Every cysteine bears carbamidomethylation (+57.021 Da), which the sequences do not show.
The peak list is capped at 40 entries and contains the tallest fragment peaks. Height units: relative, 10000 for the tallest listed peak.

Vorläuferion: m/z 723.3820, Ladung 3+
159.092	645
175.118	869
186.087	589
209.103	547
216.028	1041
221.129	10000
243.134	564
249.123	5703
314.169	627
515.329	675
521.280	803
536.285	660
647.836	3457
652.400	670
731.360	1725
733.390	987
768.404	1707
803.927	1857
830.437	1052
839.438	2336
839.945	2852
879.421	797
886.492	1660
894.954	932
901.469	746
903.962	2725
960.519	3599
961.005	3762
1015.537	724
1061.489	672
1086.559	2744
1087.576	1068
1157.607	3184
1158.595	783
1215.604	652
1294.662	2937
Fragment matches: y1 +R = 175.118; y5 = 515.329; y6 +H = 652.400; y8 +AY = 886.492; y9 +E = 1015.537; y10 +A = 1086.559; y11 +A = 1157.607; y12 +H = 1294.662; y12²⁺ = 647.836; y15²⁺ +AGI = 768.404; y16²⁺ +A = 803.927; y17²⁺ +A = 839.438; y18²⁺ +E = 903.962; y19²⁺ +I = 960.519; b2 +TF = 249.123; y17-H2O²⁺ = 830.437; y18-H2O²⁺ = 894.954; a2 = 221.129; internal HA = 209.103; internal IE = 243.134; internal IEA = 314.169; y17²⁺ isotope = 839.945
Top hit: TFIEAAAGIHAAEAYHAGLVR
Probability correct: 99%
Competing matches: n/a
Theoretical neutral mass: 2167.1174 Da | Error: +3.1 ppm | Share of listed intensity explained: 77% | Neutral mass: 2167.124 Da | Order not shown by the fragments: T1-F2, A7-I9, A14-Y15, A17-V20

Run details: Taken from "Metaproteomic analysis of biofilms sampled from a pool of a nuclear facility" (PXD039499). Sample details: organism: biofilm bacterial community (Sphingomonas, Caulobacter, Acidovorax); material: biofilm scraped from pool wall; setting: storage pool for radioactive materials in a nuclear facility. Digested with trypsin. What were the spectra measured on? Q Exactive HF.